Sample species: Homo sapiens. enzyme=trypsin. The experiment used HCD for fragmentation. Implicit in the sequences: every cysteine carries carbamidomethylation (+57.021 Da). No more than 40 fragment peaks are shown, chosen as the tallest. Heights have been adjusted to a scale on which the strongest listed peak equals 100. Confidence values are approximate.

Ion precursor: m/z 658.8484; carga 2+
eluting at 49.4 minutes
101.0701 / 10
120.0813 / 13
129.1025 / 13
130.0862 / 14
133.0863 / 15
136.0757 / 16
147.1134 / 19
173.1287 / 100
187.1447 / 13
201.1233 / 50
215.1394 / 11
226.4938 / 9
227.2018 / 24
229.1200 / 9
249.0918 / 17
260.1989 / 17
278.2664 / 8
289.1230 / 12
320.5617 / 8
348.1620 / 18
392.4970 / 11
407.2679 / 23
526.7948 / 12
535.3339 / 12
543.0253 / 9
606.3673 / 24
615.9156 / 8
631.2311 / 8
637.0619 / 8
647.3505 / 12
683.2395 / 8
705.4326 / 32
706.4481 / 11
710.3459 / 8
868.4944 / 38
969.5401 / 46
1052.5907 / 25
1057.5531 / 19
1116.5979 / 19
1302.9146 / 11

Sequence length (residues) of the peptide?
11 residues long.

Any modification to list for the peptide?
Yes, it carries oxidation on M3.

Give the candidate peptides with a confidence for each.
SIM[+15.9949]TYVAQFLK, secure, 99%

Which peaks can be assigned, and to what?
173.1287 is a2+, 201.1233 is b2+, 969.5401 is y8+, 868.4944 is y7+, 705.4326 is y6+, 1052.5907 is y9-CH4SO+, 606.3673 is y5+, 407.2679 is y3+, 1116.5979 is y9+, 147.1134 is y1+, 348.1620 is b3+, 249.0918 is int. M[+15.9949]T, 260.1989 is y2+, 136.0757 is immonium Y, 130.0862 is y1-NH3+, 120.0813 is immonium F, 129.1025 is y1-H2O+, 535.3339 is y4+, 101.0701 is immonium Q